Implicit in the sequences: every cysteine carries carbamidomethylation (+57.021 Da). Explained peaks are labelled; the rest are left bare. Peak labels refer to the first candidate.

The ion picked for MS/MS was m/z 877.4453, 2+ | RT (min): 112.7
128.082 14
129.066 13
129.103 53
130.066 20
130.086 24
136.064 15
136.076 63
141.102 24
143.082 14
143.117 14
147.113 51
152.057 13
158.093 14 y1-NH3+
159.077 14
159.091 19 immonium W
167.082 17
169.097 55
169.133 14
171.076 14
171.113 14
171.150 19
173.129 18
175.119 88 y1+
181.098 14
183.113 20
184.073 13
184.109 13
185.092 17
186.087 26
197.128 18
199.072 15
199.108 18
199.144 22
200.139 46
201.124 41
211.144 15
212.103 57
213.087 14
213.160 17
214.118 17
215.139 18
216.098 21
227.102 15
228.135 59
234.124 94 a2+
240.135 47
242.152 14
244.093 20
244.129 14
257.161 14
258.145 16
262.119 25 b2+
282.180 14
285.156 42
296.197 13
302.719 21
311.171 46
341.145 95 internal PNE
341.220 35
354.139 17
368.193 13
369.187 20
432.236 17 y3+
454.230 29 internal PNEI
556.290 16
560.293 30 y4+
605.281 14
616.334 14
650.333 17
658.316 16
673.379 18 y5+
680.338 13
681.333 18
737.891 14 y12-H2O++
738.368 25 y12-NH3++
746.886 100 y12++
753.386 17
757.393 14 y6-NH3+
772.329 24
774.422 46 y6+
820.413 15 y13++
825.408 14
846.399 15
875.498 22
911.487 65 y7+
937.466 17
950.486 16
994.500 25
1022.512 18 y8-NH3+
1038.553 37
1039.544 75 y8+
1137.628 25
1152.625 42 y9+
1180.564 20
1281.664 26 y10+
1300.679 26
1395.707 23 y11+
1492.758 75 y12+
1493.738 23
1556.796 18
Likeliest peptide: NFPNEIQHTIQWAR, probability 99%
Modified residues: none; Intensity explained: 36%; Protein match: E1 ubiquitin-activating enzyme (uba-1, Q27481); Residues: 685-698; Taxon: Caenorhabditis elegans; Order not shown by the fragments: W12-A13
Further peaks fit a co-eluting peptide: VVAGGAYVYGTVTAATVR [z=2] - b2+ = 199.144, y9+ = 875.498, y10+ = 1038.553, y11+ = 1137.628, y16+ = 1556.796

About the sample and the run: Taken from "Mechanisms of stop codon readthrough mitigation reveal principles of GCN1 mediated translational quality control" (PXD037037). The study covers Caenorhabditis elegans and Homo sapiens. Proteolysis was carried out with trypsin. Acquisition: HCD on Q Exactive HF.